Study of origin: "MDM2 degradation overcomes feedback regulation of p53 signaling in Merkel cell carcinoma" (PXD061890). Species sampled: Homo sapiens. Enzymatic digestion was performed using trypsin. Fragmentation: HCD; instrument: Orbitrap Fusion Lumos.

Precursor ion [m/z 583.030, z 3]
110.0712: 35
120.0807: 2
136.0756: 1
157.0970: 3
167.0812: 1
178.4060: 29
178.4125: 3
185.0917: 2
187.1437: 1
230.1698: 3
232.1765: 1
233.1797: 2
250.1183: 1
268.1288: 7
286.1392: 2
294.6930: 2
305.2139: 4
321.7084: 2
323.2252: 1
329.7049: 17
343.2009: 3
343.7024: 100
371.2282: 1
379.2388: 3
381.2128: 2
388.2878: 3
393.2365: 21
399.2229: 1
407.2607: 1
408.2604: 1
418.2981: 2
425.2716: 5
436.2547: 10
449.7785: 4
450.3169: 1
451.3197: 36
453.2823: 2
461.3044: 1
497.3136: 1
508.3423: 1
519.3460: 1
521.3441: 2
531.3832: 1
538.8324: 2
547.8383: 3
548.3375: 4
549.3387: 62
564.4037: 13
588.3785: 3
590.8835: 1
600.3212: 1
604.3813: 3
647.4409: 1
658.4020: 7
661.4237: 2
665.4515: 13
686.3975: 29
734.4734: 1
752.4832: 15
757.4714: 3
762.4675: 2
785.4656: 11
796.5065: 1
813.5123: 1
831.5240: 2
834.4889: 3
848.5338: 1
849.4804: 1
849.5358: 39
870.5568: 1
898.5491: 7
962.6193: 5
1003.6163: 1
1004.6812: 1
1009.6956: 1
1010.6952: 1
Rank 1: (tmtpro)-MLHVLPSTIK(tmtpro) (prob. 0.99)
PTMs: a TMTpro tag on the N-terminus and a TMTpro tag on K10
Calculated mass: 1746.0723 Da
Bonds covered: 9 of 9
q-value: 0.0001
From protein: Probable RNA-binding protein 19 (RBM19, Q9Y4C8)
Protein's organism: Homo sapiens
Peaks accounted for: {"y1": 451.3197, "y2": 564.4037, "y3": 665.4515, "y4": 752.4832, "y5": 849.5358, "y5^2": 425.2716, "y6": 962.6193, "b1": 436.2547, "b2": 549.3387, "b3": 686.3975, "b3^2": 343.7024, "b4": 785.4656, "b4^2": 393.2365, "b5": 898.5491, "b5^2": 449.7785, "y3-18": 647.4409, "y4-18": 734.4734, "y5-18": 831.5240, "a1": 408.2604, "a2": 521.3441, "a3": 658.4020, "a4": 757.4714, "a5": 870.5568, "int. PS-28": 157.0970, "int. PS-18": 167.0812, "int. PS": 185.0917, "int. PST-18": 268.1288, "int. PST": 286.1392, "int. LPST": 399.2229, "imm. H": 110.0712, "cleaved tag": 305.2139}